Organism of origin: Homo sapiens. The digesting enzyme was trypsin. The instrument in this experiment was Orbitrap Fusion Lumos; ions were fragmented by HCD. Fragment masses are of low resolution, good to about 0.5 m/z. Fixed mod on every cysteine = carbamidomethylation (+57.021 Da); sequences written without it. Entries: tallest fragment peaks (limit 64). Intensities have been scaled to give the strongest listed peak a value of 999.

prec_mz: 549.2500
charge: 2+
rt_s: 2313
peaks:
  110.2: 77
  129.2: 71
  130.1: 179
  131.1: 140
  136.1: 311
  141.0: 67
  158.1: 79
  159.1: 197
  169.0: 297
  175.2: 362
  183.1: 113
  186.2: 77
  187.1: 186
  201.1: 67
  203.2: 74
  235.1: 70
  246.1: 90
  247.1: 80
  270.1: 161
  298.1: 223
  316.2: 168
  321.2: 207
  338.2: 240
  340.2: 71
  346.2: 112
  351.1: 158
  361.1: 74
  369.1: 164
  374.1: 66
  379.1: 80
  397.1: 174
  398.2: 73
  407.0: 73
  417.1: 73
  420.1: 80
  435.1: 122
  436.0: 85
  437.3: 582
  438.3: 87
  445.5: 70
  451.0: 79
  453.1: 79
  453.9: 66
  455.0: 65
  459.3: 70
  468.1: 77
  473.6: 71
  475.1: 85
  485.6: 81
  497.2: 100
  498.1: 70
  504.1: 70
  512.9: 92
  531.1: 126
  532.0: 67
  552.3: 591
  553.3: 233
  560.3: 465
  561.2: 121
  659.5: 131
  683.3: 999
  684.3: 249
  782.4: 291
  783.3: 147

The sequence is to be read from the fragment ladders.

From precursor m/z 549.2500 and charge 2+, the neutral mass comes to 1096.485 Da.

Start at 19.018 (water plus a proton) and follow the y series from the C-terminus:
y1 175.2: +156.2 = R
y2 338.2: +163.0 = Y
y3 437.3: +99.1 = V
y4 552.3: +115.0 = D
y5 683.3: +131.0 = M
y6 782.4: +99.1 = V
Last y -> MH+ (whole peptide): 315.1 = a gap consistent with E + W

b series read N-terminus first; origin at a proton (1.007):
b? 187.1: +186.1 = a gap consistent with W, or A + D, or E + G, or S + V
b? 316.2: +129.1 = E

These singly charged ions give only part of the sequence: [gap 186.1]EVMDVYR.

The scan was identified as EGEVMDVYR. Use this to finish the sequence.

EG accounts for the 186.1 gap (calc. 186.064).
Its calculated mass is 1096.486 Da, and the precursor gives 1096.485.

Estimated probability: 99%
Identified fragments:
ion	m/z
imm(Y)	136.1
y1-NH3	158.1
a2	159.1
b2-H2O	169.0
y1	175.2
b2	187.1
b3-H2O	298.1
b3	316.2
y2-NH3	321.2
y2	338.2
b4-H2O	397.1
y3	437.3
y3 13C	438.3
y4	552.3
y4 13C	553.3
y5	683.3
y5 13C	684.3
y6	782.4
y6 13C	783.3